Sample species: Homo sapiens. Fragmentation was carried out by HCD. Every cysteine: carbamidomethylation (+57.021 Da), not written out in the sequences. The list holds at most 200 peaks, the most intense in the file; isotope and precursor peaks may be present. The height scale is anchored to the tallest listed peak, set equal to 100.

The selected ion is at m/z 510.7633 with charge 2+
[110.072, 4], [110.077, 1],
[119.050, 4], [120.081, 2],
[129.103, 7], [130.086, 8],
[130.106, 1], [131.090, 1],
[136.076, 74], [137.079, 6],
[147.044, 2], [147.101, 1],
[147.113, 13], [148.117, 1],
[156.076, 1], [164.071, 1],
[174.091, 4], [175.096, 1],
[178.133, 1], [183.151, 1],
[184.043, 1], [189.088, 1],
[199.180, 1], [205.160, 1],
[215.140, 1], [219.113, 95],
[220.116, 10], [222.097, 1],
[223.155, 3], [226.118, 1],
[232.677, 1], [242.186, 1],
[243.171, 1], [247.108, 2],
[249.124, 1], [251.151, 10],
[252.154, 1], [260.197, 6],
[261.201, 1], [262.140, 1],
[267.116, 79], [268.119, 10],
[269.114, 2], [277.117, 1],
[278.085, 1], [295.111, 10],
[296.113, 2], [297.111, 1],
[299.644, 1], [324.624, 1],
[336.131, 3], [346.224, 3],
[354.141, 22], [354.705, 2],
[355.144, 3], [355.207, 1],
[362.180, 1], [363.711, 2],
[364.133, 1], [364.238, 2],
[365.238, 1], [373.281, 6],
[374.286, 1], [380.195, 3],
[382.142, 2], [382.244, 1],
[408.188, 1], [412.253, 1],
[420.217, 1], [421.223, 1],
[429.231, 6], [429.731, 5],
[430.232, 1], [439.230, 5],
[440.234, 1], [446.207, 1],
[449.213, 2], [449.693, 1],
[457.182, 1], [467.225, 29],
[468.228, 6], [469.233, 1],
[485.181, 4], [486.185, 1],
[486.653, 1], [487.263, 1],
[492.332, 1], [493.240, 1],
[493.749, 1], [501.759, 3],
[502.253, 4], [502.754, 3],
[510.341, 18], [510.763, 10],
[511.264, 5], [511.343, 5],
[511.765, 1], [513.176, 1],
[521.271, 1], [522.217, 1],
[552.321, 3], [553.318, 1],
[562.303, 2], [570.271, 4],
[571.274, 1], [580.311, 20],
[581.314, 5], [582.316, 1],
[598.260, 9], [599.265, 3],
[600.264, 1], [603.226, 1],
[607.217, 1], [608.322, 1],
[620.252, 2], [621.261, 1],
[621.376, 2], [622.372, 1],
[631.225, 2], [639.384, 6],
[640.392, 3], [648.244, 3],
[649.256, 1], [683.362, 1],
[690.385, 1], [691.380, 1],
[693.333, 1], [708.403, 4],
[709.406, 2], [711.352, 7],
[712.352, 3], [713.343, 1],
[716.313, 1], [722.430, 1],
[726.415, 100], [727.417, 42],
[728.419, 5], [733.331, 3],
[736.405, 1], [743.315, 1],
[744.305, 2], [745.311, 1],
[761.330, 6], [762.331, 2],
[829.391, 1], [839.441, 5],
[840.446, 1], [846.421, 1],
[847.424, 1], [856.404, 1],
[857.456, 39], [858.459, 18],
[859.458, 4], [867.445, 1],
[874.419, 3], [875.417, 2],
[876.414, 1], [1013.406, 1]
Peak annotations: y1 +K at 147.113 | y2 +L at 260.197 | y3 +L at 373.281 | y5 +EH at 639.384 | y6 +S at 726.415 | y6++ at 363.711 | y7 +M at 857.456 | y7++ at 429.231 | b2 +YM at 295.111 | b3 +S at 382.142 | b5 +EH at 648.244 | b5++ at 324.624 | b6 +L at 761.330 | b7 +L at 874.419 | y1-H2O at 129.103 | y1-NH3 at 130.086 | y2-H2O at 242.186 | y2-NH3 at 243.171 | y4-H2O at 492.332 | y5-H2O at 621.376 | y6-H2O at 708.403 | y6-H2O++ at 354.705 | y7-H2O at 839.441 | b3-H2O at 364.133 | b6-H2O at 743.315 | b7-H2O at 856.404 | a2 at 267.116 | a5 at 620.252 | a6 at 733.331 | a7 at 846.421 | precursor-H2O++ at 501.759 | precursor-NH3++ at 502.253 | precursor++ at 510.763 | internal HL-CO at 223.155 | internal HL at 251.151 | internal SEH-H2O at 336.131 | internal SEH at 354.141 | internal EHL-H2O at 362.180 | internal EHL at 380.195 | internal SEHL at 467.225 | internal MSEH at 485.181 | imm. H at 110.072 | imm. Y at 136.076 | y1-H2O M+1 at 130.106 | y1-NH3 M+1 at 131.090 | imm. Y M+1 at 137.079 | y1 M+1 at 148.117 | internal HL M+1 at 252.154 | y2 M+1 at 261.201 | a2 M+1 at 268.119 | b2 M+1 at 296.113 | internal SEH M+1 at 355.144 | y6-H2O++ M+1 at 355.207 | y3 M+1 at 374.286 | y7++ M+1 at 429.731 | y7++ M+2 at 430.232 | internal SEHL M+1 at 468.228 | internal SEHL M+2 at 469.233 | internal MSEH M+1 at 486.185 | precursor-NH3++ M+1 at 502.754 | precursor++ M+1 at 511.264 | precursor++ M+2 at 511.765 | y5 M+1 at 640.392 | y6-H2O M+1 at 709.406 | y6 M+1 at 727.417 | y6 M+2 at 728.419 | b6 M+1 at 762.331 | y7-H2O M+1 at 840.446 | a7 M+1 at 847.424 | y7 M+1 at 858.459 | y7 M+2 at 859.458 | b7 M+1 at 875.417 | b7 M+2 at 876.414
Hits: {"YMSEHLLK": "confident"}
Modified residues: none
Chemical formula: C46H73N11O13S
Explained intensity: 71%
Backbone bonds with an ion: 6 of 7
Residues the ladder does not order: E4-H5